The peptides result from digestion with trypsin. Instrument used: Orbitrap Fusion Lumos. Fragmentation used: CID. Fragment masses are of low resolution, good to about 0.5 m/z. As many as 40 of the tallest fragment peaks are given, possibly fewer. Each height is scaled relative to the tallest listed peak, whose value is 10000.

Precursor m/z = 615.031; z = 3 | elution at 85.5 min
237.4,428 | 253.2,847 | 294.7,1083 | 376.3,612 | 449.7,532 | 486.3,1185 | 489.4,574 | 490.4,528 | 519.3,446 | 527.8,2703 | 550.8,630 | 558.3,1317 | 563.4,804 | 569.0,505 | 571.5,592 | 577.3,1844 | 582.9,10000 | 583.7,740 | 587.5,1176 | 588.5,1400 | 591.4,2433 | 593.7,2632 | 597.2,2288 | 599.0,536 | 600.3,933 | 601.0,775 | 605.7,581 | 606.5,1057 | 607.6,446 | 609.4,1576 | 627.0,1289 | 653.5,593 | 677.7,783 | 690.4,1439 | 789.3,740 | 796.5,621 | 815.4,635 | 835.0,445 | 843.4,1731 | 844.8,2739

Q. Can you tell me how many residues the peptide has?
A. Its length is 12 residues.

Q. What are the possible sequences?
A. (+229.16)-SRDPQLQVVTNK(+229.16) [99%]

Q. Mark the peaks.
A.
- 527.8: b7(2+)
- 591.4: y3
- 577.3: b8(2+)
- 609.4: precursor-H2O(3+)
- 690.4: y4
- 588.5: b3
- 627.0: b9(2+)
- 294.7: b3(2+)
- 789.3: y5
- 796.5: b5-NH3
- 376.3: y1

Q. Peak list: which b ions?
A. b3, b7, b8 and b9.

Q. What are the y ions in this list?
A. y1, y3, y4 and y5.

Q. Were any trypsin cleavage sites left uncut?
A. 1 altogether: after R2.

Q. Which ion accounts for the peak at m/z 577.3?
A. m/z 577.3: b8(2+), the first 8 residues (SRDPQLQV), charge 2+.